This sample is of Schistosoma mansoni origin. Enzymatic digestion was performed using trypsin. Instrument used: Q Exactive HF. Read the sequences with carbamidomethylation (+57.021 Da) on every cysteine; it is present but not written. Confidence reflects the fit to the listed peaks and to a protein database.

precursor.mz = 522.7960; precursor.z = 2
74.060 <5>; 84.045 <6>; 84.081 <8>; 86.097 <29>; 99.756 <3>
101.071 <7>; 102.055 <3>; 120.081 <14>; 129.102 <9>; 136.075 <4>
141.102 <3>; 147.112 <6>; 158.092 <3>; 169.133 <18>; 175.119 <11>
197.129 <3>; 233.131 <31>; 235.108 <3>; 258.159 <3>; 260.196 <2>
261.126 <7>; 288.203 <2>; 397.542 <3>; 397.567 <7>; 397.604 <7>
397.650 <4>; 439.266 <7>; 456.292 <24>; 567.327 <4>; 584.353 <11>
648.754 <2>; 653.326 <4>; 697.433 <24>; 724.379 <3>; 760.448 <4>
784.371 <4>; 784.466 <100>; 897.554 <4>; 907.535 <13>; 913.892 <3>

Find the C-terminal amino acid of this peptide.
The residue is arginine (R).

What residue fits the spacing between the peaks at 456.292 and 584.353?
Observed 128.061, residue mass 128.059, matched to glutamine (Q).

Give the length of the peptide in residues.
It contains 9 residues.

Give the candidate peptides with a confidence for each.
- M[+15.9949]ISLQPALR | 99%

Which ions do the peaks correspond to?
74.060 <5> [unknown]; 84.045 <6> [imm(Q-NH3)]; 84.081 <8> [unknown]; 86.097 <29> [imm(L/I)]; 99.756 <3> [unknown]
101.071 <7> [imm(Q)]; 102.055 <3> [unknown]; 120.081 <14> [unknown]; 129.102 <9> [unknown]; 136.075 <4> [unknown]
141.102 <3> [unknown]; 147.112 <6> [unknown]; 158.092 <3> [y1-NH3]; 169.133 <18> [unknown]; 175.119 <11> [y1]
197.129 <3> [b2-CH4SO]; 233.131 <31> [a2]; 235.108 <3> [unknown]; 258.159 <3> [unknown]; 260.196 <2> [unknown]
261.126 <7> [b2]; 288.203 <2> [y2]; 397.542 <3> [unknown]; 397.567 <7> [unknown]; 397.604 <7> [unknown]
397.650 <4> [unknown]; 439.266 <7> [y4-NH3]; 456.292 <24> [y4]; 567.327 <4> [y5-NH3]; 584.353 <11> [y5]
648.754 <2> [unknown]; 653.326 <4> [unknown]; 697.433 <24> [y6]; 724.379 <3> [unknown]; 760.448 <4> [unknown]
784.371 <4> [unknown]; 784.466 <100> [y7]; 897.554 <4> [y8]; 907.535 <13> [unknown]; 913.892 <3> [unknown]

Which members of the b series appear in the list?
b2.

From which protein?
Superoxide dismutase (G4VSQ5), residues 76 to 84.

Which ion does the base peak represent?
The identity of the m/z 784.466 peak is y7: the last 7 residues (SLQPALR), charge 1+.

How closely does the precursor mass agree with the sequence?
The calculated m/z equals 522.7972; accordingly, the error equals -2.2 ppm.